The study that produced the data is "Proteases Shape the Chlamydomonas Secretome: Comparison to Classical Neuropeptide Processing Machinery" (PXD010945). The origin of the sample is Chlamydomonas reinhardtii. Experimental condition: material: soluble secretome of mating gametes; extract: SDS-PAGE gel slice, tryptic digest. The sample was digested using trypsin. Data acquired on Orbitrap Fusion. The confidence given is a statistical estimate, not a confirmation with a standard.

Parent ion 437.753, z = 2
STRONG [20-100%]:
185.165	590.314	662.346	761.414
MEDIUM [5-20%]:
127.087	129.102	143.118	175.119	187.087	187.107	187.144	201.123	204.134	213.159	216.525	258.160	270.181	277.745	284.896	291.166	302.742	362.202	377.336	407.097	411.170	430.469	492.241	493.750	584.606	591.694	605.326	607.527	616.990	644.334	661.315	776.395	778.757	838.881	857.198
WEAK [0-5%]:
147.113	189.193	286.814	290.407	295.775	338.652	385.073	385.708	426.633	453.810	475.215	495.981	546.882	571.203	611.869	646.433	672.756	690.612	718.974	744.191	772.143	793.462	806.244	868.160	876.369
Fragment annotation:
m/z 175.12: y1
m/z 185.17: a2
m/z 201.12: int LS
m/z 213.16: b2
m/z 270.18: b3
m/z 475.22: y4-NH3
m/z 492.24: y4
m/z 605.33: y5
m/z 644.33: y6-H2O
m/z 662.35: y6
m/z 761.41: y7
Peptide call: IVGLSTER - very high, 99%
Calculated monoisotopic mass: 873.4920 Da; Matched intensity: 42%; Protein: Calcineurin-like phosphoesterase domain-containing protein (CHLRE_13g589870v5, A0A2K3D103); Protein positions: 169-176; Precursor neutral mass: 873.491 Da